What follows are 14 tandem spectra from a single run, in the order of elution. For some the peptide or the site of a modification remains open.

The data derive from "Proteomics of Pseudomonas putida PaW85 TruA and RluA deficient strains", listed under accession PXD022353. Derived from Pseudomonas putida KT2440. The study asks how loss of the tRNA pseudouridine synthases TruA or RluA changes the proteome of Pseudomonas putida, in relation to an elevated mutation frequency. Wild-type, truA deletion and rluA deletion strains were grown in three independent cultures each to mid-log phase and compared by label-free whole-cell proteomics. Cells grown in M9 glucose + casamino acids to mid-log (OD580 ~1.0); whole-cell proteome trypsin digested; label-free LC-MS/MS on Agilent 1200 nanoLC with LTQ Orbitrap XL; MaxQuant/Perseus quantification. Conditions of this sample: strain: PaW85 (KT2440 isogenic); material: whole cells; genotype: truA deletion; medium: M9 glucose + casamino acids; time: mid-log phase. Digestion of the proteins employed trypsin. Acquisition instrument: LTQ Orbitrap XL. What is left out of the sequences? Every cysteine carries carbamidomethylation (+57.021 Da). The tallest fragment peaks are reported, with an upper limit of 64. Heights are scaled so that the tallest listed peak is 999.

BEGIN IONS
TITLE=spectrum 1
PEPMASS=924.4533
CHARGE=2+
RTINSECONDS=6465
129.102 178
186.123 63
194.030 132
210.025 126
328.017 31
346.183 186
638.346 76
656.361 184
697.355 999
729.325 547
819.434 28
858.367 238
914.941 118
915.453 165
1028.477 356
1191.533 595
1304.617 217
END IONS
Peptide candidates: {"ELDGKIYGIEPGNDGNR via the M+1 peak": "90%"}
Elemental formula: C78H123N23O29
Explained intensity: 62%
What each peak is:
1191.533 y11
729.325 y7
1028.477 y10
858.367 y8
1304.617 y12
346.183 y3
656.361 b6
914.941 parent-H2O++
638.346 b6-H2O
186.123 int GK
819.434 b7

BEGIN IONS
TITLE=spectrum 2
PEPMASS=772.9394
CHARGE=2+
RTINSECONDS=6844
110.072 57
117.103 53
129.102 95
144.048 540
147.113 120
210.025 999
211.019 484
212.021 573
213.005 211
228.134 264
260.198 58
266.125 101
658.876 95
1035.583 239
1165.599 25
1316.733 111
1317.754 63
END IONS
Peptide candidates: {"VQTDGGLKTGLDVIK via the M+1 peak": "60%"}
What each peak is:
228.134 b2
147.113 y1
1316.733 y13
658.876 y13++
129.102 y1-H2O
260.198 y2

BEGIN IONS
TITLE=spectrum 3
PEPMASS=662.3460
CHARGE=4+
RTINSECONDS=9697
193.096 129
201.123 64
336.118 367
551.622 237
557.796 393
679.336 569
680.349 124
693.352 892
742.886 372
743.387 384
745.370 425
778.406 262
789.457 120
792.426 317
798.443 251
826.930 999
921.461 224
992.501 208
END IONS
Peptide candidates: {"IHIEDAIEAPAVGVDTPEDLERVR via the M+2 peak": "90%"}
Elemental formula: C114H186N32O40
Explained intensity: 77%
What each peak is:
826.930 y15++
693.352 y12++
679.336 b6
557.796 y9++
743.387 y13++ 13C
742.886 y13++
792.426 b7
778.406 y14++
551.622 y15+++
921.461 b8
992.501 b9

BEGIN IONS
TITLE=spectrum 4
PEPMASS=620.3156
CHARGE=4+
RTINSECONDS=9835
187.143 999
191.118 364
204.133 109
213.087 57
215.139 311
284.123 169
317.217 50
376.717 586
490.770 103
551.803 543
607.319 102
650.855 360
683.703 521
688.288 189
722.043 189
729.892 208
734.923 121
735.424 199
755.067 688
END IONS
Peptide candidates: {"AFPDAFGAELSAPTPHDHVTVLGK via the M+1 peak": "60%"}
What each peak is:
551.803 y10++
191.118 a2
650.855 y12++
729.892 y14++
284.123 int PDA
204.133 y2
317.217 y3

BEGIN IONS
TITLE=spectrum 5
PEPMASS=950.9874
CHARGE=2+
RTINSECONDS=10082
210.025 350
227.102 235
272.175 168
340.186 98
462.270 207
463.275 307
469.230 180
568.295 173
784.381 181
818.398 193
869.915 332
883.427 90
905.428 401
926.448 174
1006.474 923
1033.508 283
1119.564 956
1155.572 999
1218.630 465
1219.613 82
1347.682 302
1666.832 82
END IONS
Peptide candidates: {"AAAPELEVLTSGDSAELAR via the M+1 peak": "90%"}
Elemental formula: C80H134N22O31
Explained intensity: 55%
What each peak is:
1119.564 y11
1006.474 y10
1218.630 y12
905.428 y9
1347.682 y13
227.102 int PE
818.398 y8
469.230 int PELE
568.295 int PELEV
340.186 int PEL

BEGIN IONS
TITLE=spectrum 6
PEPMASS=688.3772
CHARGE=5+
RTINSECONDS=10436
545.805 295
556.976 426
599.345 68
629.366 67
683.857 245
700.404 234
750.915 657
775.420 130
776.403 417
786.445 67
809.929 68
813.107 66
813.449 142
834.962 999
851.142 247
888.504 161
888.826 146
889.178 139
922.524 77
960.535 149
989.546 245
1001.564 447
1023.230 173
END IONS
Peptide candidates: {"IAGETSNTLLLKLEGNNPAGSVKDRPALSMIAR via the M+1 peak": "55%"}
What each peak is:
834.962 y16++
750.915 y14++
556.976 y16+++
888.504 y25+++
813.449 y23+++ 13C
775.420 y22+++
629.366 y11++
786.445 y15++
813.107 y23+++

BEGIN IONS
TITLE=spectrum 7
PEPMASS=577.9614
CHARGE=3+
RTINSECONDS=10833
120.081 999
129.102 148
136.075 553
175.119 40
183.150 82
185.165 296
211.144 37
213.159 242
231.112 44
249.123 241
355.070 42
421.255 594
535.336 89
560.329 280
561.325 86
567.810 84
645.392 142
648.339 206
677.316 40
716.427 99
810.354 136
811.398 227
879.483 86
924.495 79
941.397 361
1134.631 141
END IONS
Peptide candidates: {"FGFNMPILYSGNSRK via the M+1 peak": "90%"}
Elemental formula: C79H119N21O21S
Explained intensity: 46%
What each peak is:
120.081 Imm-F
136.075 Imm-Y
811.398 y7
648.339 y6
129.102 y1-H2O
1134.631 y10
567.810 y10++
924.495 y8
211.144 int PI

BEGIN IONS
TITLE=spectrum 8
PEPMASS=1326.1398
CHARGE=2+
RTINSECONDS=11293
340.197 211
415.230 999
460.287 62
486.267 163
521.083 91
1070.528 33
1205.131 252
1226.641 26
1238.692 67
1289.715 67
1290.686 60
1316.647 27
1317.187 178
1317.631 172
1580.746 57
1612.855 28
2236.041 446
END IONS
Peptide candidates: {"YLTNEQFDQWVRPENMLAPGGKG via the M+1 peak": "60%"}
What each peak is:
415.230 y5
2236.041 b18
340.197 int PGGK
486.267 y6
1580.746 b12
1070.528 y11

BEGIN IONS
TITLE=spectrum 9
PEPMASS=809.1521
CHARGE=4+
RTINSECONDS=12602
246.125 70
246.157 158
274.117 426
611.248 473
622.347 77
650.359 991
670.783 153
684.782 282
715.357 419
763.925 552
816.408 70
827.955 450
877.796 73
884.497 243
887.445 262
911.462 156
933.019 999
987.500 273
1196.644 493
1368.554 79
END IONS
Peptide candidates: {"SWVEHAN[+0.9840]GHSDFPLQNLPLGIFSRPGEAR via the M+1 peak": "90%"}
Elemental formula: C145H214N42O43
Explained intensity: 72%
What each peak is:
933.019 y17++
650.359 y12++
763.925 y14++
611.248 b11++
827.955 y15++
274.117 b2
684.782 b12++
884.497 y16++
246.157 y2
1368.554 b12
622.347 y17+++
246.125 a2

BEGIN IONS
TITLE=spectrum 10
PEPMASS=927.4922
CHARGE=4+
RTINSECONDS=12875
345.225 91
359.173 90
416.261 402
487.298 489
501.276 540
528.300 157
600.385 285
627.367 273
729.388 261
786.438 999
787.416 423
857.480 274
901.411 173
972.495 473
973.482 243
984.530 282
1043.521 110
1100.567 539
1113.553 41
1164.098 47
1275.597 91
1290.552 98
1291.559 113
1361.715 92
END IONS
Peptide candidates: {"TLIEAVQQTPGAGLTAAIDRPDSSLVGADAGELAALGR via the M+2 peak": "60%", "TLIEAVQQTPGAGLTAAVDRPDSTLVGADAGELAALGR via the M+2 peak": "25%"}
What each peak is, assuming the first:
786.438 y8
1100.567 y12
487.298 y5
972.495 y10
416.261 y4
600.385 y6
984.530 b9
857.480 y9
627.367 b6
528.300 b5
345.225 y3

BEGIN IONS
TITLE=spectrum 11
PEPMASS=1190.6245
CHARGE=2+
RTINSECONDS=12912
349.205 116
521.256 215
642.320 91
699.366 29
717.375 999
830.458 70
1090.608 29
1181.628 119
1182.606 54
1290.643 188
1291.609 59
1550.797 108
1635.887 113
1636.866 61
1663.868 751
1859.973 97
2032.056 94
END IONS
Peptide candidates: {"LRQEN[+0.9840]LLGSYDLFLPVGDTTK": "70%", "LRQ[+0.9840]ENLLGSYDLFLPVGDTTK": "15%"}
What each peak is, assuming the first:
717.375 y7
1663.868 b14
521.256 y5
1290.643 b11
1181.628 parent-H2O++
349.205 y3
1550.797 b13
1859.973 b16
2032.056 b18
642.320 b5
830.458 y8
699.366 y7-H2O
1090.608 y10

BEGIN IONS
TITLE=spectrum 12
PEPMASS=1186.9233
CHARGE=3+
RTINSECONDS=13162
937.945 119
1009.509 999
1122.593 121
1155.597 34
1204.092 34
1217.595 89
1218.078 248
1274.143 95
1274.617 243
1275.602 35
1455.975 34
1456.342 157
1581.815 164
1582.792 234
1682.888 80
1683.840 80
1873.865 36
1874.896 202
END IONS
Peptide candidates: {"LTDAVRDGLVDQAQSLPDTDWHIPQLYDFAR via the M+3 peak": "50%", "LTDAVRDGLVDQAQ[+0.9840]SLPDTDWHIPQLYDFAR via the M+2 peak": "5%", "LTDAVRDGLVDQ[+0.9840]AQSLPDTDWHIPQLYDFAR via the M+2 peak": "5%"}
What each peak is, assuming the first:
1009.509 y8
1122.593 y9
1274.143 b23++
1217.595 b22++
1682.888 b16
1873.865 y15
1155.597 b11

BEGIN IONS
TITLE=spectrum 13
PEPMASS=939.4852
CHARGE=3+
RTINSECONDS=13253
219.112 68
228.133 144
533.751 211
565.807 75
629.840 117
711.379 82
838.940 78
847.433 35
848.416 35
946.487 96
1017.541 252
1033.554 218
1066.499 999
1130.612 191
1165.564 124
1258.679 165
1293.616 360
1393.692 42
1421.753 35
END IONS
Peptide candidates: {"VTDRFLDVALQYVGAVPYDECVRK via the M+3 peak": "90%"}
Elemental formula: C126H197N33O38S
Explained intensity: 87%
What each peak is:
1066.499 y8
1293.616 y11
1017.541 b9
533.751 y8++
1130.612 b10
1258.679 b11
228.133 int VGA
1165.564 y9
629.840 b11++
946.487 b8
711.379 b12++
565.807 b10++
847.433 b7
1421.753 b12

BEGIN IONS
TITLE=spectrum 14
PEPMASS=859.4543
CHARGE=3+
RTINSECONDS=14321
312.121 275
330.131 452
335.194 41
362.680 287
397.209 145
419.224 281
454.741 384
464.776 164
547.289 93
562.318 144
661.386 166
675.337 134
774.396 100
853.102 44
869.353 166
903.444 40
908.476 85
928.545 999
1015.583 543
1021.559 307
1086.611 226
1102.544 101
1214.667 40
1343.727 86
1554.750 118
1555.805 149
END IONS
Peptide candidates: {"RIDHMALALPAESLDSWVLFYK via the M+1 peak": "60%"}
What each peak is:
454.741 b8++
1021.559 b9
362.680 b6++
419.224 b7++
908.476 b8